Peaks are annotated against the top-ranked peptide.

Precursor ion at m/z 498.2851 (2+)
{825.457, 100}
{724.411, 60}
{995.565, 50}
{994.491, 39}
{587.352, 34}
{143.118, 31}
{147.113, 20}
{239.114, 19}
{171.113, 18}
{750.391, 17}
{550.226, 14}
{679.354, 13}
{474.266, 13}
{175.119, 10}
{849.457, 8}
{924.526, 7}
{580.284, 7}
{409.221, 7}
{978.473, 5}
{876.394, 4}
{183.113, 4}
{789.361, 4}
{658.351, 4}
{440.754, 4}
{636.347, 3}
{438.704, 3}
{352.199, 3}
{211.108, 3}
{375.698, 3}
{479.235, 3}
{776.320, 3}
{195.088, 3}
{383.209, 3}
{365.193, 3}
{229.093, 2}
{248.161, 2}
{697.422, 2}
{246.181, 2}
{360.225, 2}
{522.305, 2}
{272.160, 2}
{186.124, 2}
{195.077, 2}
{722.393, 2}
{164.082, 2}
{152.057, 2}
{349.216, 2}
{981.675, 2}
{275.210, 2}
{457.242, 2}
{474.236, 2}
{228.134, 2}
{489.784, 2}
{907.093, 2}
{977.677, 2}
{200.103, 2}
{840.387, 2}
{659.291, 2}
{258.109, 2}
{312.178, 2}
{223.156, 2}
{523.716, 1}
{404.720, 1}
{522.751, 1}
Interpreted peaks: 147.113 is y1 | 246.181 is y2 | 360.225 is y3 | 474.266 is y4 | 587.352 is y5 | 724.411 is y6 | 825.457 is y7 | 924.526 is y8 | 171.113 is b2 | 272.160 is b3 | 409.221 is b4 | 522.305 is b5 | 636.347 is b6 | 750.391 is b7 | 375.698 is b7^2 | 849.457 is b8 | 457.242 is y4-NH3 | 404.720 is y7-NH3^2 | 143.118 is a2 | 722.393 is a7 | 995.565 is precursor | 228.134 is int. LN | 229.093 is int. NN | 239.114 is int. TH | 352.199 is int. THL | 365.193 is int. HLN | 479.235 is int. HLNN
Peptide call: AVTHLNNVK (prob. 0.99)
Modified residues: none; Formula: C43H74N14O13; Theoretical neutral mass: 994.5560 Da; Explained intensity: 72%; Organism: Mus musculus; Measured neutral mass: 994.556 Da; Residues the ladder does not order: none

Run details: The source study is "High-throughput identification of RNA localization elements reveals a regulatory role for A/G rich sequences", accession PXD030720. Sample: Mus musculus. Sample details: material: RNA pull-down eluate from differentiated neuronal cell lysate; extract: desthiobiotinylated RNA affinity purification. Digestion protease: trypsin. Instrument used: Q Exactive HF. Peaks come from MaxQuant's processed lists, in which most multiply charged fragments are given as 1+.